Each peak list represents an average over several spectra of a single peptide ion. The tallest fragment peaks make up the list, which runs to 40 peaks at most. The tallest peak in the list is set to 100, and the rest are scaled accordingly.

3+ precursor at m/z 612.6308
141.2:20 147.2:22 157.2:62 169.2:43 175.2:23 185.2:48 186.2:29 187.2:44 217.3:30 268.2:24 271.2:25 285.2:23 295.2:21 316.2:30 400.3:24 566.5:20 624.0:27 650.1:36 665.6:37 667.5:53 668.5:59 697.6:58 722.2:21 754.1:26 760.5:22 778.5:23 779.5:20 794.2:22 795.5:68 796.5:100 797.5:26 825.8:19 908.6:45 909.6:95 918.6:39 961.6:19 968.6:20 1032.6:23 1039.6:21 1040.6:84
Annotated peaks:
* 697.6 = y12++
* 624.0 = y11++
* 754.1 = y13++
* 1032.6 = y9
* 147.2 = y1
* 566.5 = y10++
* 825.8 = y15++
* 961.6 = y8
Sequences that fit:
1. ANGSLFDVAHM[+15.9949]C[+57.0215]GLSLK, probability 0.99
Chemical formula: C78H126N22O25S2
Calculated monoisotopic mass: 1834.8706 Da
Intensity explained: 15%
Backbone bonds with an ion: 8 of 16
Order not fixed by the main ion series: A1-N2, G3-S4, H10-L16

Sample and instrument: The analysed material came from Zea mays. Precursors were fragmented using HCD. Low-resolution MS/MS; allow 0.5 m/z on fragment masses.